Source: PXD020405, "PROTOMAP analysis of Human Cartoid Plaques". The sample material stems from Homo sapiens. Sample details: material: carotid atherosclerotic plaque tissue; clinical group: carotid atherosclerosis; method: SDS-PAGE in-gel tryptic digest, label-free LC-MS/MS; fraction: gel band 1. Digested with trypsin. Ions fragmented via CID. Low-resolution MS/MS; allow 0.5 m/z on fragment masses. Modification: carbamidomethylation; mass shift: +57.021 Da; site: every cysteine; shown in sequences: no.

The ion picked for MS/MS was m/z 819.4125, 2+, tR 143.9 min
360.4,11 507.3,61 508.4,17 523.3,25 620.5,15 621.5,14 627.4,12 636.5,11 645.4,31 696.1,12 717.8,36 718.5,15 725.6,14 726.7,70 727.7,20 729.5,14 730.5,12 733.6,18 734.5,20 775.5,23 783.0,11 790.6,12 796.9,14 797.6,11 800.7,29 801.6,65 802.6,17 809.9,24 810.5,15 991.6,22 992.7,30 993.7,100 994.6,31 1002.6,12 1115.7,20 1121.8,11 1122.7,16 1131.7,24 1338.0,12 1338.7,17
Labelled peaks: y3 +ANR at 360.4; y4 +F at 507.3; y5 +I at 620.5; y6 +L at 733.6; y8 +P[Oxidation]F at 993.7; y9 +E at 1122.7; y12^2 +TDE at 734.5; b6 at 645.4; b10 at 1131.7; y12-H2O^2 at 725.6; b6-H2O at 627.4; p-H2O^2 at 810.5; y4 M+1 at 508.4; y8 M+1 at 994.6
Best candidate: AVTDEEP[Oxidation]FLIFANR
Est. probability: 0.70
Precursor neutral mass: 1636.810 Da